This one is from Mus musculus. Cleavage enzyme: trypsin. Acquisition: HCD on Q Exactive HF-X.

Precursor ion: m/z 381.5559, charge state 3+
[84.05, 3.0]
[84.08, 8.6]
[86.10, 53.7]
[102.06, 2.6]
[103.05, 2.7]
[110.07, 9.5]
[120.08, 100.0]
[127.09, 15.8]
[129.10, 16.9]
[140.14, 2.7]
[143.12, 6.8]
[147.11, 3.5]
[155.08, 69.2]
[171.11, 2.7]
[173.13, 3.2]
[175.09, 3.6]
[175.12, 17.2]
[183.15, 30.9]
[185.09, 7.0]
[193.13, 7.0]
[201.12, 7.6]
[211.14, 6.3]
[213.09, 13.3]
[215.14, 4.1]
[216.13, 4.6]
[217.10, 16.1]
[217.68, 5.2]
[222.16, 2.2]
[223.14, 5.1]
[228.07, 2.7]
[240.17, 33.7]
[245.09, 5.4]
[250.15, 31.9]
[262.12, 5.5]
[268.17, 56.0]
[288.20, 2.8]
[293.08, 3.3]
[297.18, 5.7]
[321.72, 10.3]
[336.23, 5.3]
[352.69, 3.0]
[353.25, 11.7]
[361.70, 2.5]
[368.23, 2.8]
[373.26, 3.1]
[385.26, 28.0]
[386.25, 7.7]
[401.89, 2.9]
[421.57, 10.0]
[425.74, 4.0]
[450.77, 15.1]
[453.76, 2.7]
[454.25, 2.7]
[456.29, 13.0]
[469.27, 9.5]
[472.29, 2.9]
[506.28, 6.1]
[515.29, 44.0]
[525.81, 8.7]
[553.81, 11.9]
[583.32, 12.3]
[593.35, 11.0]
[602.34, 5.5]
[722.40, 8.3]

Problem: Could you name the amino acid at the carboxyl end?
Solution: Arginine (R)

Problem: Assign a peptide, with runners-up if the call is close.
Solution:
1. IEEEIRVVR [confident, 99%]

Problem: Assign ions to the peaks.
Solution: immonium E-H2O 84.05; immonium L/I 86.10; immonium E 102.06; y1+ 175.12; a2+ 215.14; y5++ 321.72; y3+ 373.26; y7++ 450.77; y8-H2O++ 506.28; y8++ 515.29
Likely also present: FNPDLSKEHAPIR (4+), giving b2+ 262.12; y2+ 288.20; y3+ 385.26; y4+ 456.29; y5+ 593.35; y6+ 722.40